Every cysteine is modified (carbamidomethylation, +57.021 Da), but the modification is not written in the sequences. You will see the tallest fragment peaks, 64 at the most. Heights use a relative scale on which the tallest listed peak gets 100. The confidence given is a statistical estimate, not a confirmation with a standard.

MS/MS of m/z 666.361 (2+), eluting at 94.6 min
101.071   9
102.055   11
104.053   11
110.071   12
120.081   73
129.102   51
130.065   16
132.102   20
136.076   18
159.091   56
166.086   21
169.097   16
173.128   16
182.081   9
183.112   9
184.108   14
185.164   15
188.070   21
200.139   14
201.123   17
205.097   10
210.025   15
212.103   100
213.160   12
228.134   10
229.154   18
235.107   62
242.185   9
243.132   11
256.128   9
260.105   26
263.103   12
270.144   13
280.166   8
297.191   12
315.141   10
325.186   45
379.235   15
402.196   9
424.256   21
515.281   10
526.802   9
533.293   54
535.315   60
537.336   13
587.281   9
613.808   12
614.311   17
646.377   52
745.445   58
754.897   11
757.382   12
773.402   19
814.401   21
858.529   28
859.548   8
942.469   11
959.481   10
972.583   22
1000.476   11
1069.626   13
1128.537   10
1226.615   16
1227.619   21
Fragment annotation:
132.10  y1
533.29  y5
646.38  y6
745.45  y7
858.53  y8
1069.63  y10
535.32  y10²⁺
263.10  b2
587.28  b5
243.13  y2-H2O
515.28  y5-H2O
526.80  y10-NH3²⁺
235.11  a2
325.19  int PNI
402.20  int KGSE
424.26  int PNIV
537.34  int PNIVI
102.06  imm E
120.08  imm F
Interpretation: DFPNIVIKGSEL
Certainty: firm, 99%
PTMs: none | Elemental formula: C61H98N14O19 | Share of listed intensity explained: 42% | Backbone bonds with an ion: 6 of 11 | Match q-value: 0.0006

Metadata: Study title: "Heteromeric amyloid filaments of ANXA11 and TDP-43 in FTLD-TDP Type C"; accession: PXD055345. Source species: Homo sapiens. Recorded for this sample: material: prefrontal cortex, sarkosyl-insoluble filament extract; clinical group: FTLD-TDP type C; extract: sarkosyl-insoluble, chymotrypsin digest; fraction: 4. Proteolysis was carried out with chymotrypsin. Fragmentation was carried out by HCD, with Q Exactive Plus as the instrument.